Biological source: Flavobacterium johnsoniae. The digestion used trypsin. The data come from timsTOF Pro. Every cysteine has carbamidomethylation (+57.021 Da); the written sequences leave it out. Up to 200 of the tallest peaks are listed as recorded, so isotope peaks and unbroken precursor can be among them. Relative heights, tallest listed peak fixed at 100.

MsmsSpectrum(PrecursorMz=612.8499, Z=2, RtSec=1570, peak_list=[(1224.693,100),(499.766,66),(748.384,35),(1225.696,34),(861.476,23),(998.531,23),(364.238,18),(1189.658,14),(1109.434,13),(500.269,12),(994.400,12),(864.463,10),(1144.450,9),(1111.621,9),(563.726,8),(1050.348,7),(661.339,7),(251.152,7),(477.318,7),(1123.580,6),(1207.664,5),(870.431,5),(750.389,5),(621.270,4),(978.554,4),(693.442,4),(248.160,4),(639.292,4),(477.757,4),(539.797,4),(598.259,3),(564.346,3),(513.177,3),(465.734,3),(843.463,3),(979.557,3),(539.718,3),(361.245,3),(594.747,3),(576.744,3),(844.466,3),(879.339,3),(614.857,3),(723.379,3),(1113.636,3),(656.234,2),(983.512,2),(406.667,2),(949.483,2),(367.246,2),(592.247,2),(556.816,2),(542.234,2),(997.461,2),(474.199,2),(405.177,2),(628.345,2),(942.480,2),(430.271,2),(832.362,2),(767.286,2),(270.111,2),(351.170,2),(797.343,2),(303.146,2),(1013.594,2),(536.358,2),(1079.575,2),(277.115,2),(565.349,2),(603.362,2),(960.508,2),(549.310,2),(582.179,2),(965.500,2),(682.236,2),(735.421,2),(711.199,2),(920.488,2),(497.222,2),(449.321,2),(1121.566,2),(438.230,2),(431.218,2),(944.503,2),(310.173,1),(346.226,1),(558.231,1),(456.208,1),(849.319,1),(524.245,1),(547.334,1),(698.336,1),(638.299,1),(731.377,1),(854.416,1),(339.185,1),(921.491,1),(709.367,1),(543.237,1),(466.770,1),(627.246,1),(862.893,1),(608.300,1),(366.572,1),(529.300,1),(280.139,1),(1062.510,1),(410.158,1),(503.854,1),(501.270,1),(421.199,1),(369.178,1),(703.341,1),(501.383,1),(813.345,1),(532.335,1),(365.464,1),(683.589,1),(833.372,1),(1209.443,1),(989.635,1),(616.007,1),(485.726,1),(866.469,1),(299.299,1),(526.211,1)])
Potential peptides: {"LLHLSGENITK": "near certain"}
Molecular formula: C54H93N15O17; Monoisotopic mass: 1223.6874 Da; Intensity explained: 60%; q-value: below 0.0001; Observed mass: 1223.685 Da; Order taken from the database: G6-N8
Matched peaks: 248.160: y2, 346.226: b3-H2O, 361.245: y3, 364.238: b3, 449.321: a4, 477.318: b4, 499.766: y9^2, 500.269: y9^2 isotope, 536.358: a5, 539.797: b10^2, 564.346: b5, 565.349: b5 isotope, 603.362: b6-H2O, 661.339: y6, 748.384: y7, 843.463: y8-H2O, 844.466: y8-H2O isotope, 861.476: y8, 864.463: b8, 960.508: b9-NH3, 998.531: y9, 1111.621: y10, 1224.693: parent, 1225.696: parent isotope